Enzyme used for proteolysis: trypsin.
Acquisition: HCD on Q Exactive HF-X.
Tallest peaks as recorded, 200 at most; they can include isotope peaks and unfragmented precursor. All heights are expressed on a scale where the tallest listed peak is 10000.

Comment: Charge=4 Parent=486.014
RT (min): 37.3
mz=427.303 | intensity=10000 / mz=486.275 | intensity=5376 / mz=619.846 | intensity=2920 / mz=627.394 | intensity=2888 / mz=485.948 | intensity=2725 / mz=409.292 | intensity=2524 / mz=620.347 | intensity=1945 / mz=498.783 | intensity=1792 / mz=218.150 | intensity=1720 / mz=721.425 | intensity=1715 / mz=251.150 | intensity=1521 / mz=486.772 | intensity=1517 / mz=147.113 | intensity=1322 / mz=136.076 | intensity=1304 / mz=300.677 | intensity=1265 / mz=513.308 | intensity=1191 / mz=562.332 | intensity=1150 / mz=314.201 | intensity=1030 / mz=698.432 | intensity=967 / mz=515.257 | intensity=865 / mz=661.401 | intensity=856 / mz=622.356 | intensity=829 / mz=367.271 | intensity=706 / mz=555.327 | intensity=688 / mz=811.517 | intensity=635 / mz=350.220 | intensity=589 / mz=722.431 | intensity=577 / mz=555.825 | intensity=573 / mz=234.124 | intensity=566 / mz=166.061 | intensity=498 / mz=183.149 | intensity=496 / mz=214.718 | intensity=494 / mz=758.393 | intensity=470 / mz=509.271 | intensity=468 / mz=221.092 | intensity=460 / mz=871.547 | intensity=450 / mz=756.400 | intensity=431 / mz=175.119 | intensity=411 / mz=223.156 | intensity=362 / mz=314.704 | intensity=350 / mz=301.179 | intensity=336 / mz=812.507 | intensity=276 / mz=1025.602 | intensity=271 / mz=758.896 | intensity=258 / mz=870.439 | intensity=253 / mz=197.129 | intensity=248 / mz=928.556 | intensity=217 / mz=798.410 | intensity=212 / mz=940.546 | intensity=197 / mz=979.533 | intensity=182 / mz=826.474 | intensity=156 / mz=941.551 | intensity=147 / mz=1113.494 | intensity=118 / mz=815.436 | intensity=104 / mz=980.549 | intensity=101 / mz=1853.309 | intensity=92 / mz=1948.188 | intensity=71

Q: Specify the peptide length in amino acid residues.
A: 17 residues in total.

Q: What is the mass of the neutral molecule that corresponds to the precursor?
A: The m/z less the proton mass (1.00728), all multiplied by 4, is 1940.027 Da.

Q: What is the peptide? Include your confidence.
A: AERTGLQNMELAPVQRK, 99%

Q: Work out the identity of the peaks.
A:
147.113: y1
314.201: y5^2+
314.704: y5^2+ isotope
515.257: b5
627.394: y5
698.432: y6
756.400: b7
811.517: y7
870.439: b8
1113.494: b10-NH3

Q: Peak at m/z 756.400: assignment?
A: mz=756.400; ion=b7; description=the first 7 residues (AERTGLQ), charge 1+

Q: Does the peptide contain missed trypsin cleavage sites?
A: 2, namely after R3 and R16.

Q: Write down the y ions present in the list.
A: y1, y5, y6 and y7.